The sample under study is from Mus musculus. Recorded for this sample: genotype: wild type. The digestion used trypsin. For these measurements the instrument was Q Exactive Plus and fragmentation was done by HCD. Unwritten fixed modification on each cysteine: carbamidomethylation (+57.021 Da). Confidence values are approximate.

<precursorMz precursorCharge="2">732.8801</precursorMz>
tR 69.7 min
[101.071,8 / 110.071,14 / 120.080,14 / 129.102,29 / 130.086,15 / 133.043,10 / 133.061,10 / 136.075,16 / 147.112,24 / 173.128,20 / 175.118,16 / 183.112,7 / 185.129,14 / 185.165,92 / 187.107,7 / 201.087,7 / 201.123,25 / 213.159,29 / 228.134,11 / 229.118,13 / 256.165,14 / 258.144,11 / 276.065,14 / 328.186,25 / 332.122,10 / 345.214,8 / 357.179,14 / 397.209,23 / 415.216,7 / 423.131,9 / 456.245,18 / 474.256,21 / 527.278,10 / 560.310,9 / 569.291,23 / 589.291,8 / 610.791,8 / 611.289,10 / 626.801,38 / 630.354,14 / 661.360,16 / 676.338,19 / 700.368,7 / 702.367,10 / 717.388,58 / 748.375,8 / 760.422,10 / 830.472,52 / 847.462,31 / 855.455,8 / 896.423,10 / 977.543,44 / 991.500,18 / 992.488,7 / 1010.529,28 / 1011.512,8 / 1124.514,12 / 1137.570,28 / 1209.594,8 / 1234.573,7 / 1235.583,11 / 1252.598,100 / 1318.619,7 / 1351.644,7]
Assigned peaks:
147.112 y1 +K
474.256 y4 +PTE
630.354 y5 +R
717.388 y6 +S
830.472 y7 +I
977.543 y8 +F
1137.570 y9 +C
569.291 y9^2
1252.598 y10 +D
626.801 y10^2
676.338 y11^2 +V
213.159 b2 +LV
328.186 b3 +D
748.375 b6 +CFI
991.500 b8 +SR
129.102 y1-H2O
130.086 y1-NH3
258.144 y2-H2O
456.245 y4-H2O
700.368 y6-NH3
1235.583 y10-NH3
185.165 a2
173.128 int. IS-CO
183.112 int. IS-H2O
201.123 int. IS
276.065 int. DC
423.131 int. DCF
120.080 imm F
133.043 imm C(cam)
Sequence: LVDCFISRPTEK
ID confidence: 99%
Modified residues: only the fixed ones | Molecular formula: C64H105N17O20S | Monoisotopic mass: 1463.7443 Da | Source protein: Gap junction beta-6 protein (Gjb6, P70689) | Location: 177-188 | Precursor neutral mass: 1463.746 Da | Termini: one end was not made by the enzyme | Residues the ladder does not order: P9-E11